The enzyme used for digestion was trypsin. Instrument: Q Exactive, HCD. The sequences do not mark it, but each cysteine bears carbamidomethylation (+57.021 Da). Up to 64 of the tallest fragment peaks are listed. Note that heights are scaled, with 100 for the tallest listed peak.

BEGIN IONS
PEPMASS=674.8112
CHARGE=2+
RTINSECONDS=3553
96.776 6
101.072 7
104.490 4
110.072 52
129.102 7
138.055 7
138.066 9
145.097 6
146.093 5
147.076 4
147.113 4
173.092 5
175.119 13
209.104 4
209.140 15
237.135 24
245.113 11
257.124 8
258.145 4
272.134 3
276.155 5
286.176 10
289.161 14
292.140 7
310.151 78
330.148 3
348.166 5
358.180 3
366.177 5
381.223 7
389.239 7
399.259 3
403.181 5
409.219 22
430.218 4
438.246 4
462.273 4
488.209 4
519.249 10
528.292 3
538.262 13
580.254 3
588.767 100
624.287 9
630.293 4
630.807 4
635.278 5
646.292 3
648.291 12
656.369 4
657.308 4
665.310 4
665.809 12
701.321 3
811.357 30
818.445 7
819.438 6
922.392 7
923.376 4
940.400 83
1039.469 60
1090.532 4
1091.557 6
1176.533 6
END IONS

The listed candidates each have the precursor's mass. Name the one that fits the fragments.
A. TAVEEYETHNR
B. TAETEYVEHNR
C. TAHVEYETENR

C. Tally of matched b and y ions: 6 for A, 7 for B and 15 for C.

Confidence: very high
Ions assigned: 110.072 imm H; 145.097 a2; 173.092 b2; 175.119 y1; 209.104 internal-AH; 209.140 internal-HV-CO; 237.135 internal-HV; 272.134 y2-NH3; 289.161 y2; 292.140 b3-H2O; 310.151 b3; 348.166 internal-HVE-H2O; 366.177 internal-HVE; 381.223 a4; 409.219 b4; 519.249 y4; 538.262 b5; 580.254 y9-NH3++; 588.767 y9++; 624.287 y10++; 648.291 y5; 665.809 precursor-H2O++; 701.321 b6; 811.357 y6; 922.392 y7-H2O; 923.376 y7-NH3; 940.400 y7; 1039.469 y8; 1176.533 y9